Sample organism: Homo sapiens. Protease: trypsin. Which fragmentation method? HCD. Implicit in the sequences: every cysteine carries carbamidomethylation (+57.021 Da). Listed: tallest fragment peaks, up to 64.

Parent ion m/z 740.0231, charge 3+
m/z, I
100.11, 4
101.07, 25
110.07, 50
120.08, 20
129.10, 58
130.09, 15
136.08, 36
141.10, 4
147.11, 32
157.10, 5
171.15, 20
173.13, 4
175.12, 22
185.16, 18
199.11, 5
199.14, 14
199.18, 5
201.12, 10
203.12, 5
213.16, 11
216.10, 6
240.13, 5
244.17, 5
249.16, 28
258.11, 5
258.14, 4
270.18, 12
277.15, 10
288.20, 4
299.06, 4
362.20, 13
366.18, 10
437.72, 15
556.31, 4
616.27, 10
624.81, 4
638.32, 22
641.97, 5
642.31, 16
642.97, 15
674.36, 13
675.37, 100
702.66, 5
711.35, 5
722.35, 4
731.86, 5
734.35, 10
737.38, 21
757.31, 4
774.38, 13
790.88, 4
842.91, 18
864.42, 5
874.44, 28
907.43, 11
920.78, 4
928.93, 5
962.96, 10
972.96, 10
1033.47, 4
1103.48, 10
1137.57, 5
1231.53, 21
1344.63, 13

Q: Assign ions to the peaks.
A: {"y1": 147.11, "y3": 362.20, "y5": 638.32, "y6": 737.38, "y7": 874.44, "y7 2+": 437.72, "y13 2+": 774.38, "y14 2+": 842.91, "y15 2+": 907.43, "b2": 277.15, "b9": 1103.48, "b10": 1231.53, "b10 2+": 616.27, "b11": 1344.63, "b13 2+": 790.88, "b14 2+": 864.42, "b15 2+": 928.93, "y1-H2O": 129.10, "y1-NH3": 130.09, "y2-NH3": 258.14, "y16-NH3 2+": 962.96, "a2": 249.16, "precursor-NH3 3+": 734.35, "int. SQ": 216.10, "int. QE": 258.11, "immonium Q": 101.07, "immonium H": 110.07, "immonium F": 120.08, "immonium Y": 136.08}

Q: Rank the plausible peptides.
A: LYQEHMTEAQIHVFESQK, 99%

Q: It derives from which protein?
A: Sodium channel and clathrin linker 1 (SCLT1, Q96NL6), residues 164 to 181.